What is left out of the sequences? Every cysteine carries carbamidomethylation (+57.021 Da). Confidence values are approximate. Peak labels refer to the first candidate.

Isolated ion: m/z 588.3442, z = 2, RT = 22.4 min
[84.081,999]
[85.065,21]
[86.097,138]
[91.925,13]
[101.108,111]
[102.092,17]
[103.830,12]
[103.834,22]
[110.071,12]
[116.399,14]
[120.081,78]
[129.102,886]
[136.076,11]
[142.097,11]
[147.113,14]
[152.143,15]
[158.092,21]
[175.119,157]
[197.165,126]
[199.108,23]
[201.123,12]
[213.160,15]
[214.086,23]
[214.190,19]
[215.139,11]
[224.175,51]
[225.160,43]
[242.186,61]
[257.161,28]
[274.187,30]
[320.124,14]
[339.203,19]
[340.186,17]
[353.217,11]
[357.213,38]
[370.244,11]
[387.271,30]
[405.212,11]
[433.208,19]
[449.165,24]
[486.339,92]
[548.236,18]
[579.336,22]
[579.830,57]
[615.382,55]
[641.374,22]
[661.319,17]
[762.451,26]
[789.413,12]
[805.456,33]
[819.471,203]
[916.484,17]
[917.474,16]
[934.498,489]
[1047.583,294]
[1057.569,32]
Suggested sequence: no reliable match
Observed mass: 1174.674 Da

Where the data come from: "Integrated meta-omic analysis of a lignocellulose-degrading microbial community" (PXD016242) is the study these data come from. Recorded for this sample: organism: SEM1b microbial consortium (Ruminiclostridium thermocellum, Coprothermobacter proteolyticus, Methanothermobacter thermautotrophicus and others); material: cells from culture; medium: spruce cellulose medium; time: 13 h. Cleaved with trypsin. Acquisition: HCD on Q Exactive.